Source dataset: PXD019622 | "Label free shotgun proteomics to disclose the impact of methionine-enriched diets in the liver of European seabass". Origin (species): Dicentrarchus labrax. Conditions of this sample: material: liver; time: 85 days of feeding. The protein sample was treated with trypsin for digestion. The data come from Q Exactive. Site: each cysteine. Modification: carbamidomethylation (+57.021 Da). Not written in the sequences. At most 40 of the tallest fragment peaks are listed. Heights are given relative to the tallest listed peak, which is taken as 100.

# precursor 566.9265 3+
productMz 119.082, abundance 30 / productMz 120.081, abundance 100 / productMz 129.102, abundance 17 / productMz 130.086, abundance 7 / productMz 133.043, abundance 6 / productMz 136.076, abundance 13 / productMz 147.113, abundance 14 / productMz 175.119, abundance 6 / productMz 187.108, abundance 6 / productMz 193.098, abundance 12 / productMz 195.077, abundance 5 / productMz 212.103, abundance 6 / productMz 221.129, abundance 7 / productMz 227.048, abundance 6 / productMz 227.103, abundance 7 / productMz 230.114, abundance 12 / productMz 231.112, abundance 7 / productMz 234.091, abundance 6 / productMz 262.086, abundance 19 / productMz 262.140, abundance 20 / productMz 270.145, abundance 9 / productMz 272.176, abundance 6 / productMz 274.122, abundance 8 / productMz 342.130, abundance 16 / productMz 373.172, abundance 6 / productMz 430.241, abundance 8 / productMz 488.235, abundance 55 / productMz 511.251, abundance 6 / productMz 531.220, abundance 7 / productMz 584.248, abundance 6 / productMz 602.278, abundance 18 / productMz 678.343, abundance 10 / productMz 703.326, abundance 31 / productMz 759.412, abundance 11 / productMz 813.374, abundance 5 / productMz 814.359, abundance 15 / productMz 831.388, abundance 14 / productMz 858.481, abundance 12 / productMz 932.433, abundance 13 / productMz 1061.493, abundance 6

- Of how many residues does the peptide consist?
  A total of 15 residues.

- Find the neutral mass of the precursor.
  1697.758 Da, from (m/z − 1.00728) × 3.

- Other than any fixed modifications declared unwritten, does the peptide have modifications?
  Modifications to report: none.

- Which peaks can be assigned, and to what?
  147.11 y1 +K, 262.14 y2 +D, 488.24 y4 +PE, 602.28 y5 +N, 703.33 y6 +T, 831.39 y7 +Q, 932.43 y8 +T, 262.09 b2 +TC, 129.10 y1-H2O, 130.09 y1-NH3, 373.17 y3-H2O, 813.37 y7-H2O, 814.36 y7-NH3, 1061.49 y9-H2O, 531.22 b5-H2O, 234.09 a2, 187.11 internal-SV, 212.10 internal-NP, 227.10 internal-PE, 230.11 internal-TQ, 342.13 internal-PED, 120.08 imm(F), 133.04 imm(C(cam))

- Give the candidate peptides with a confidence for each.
  TCTSVAFTQTNPEDK
P(correct): 99%

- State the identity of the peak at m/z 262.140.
  Assignment for m/z 262.140: y2, i.e. the last 2 residues (DK), charge 1+.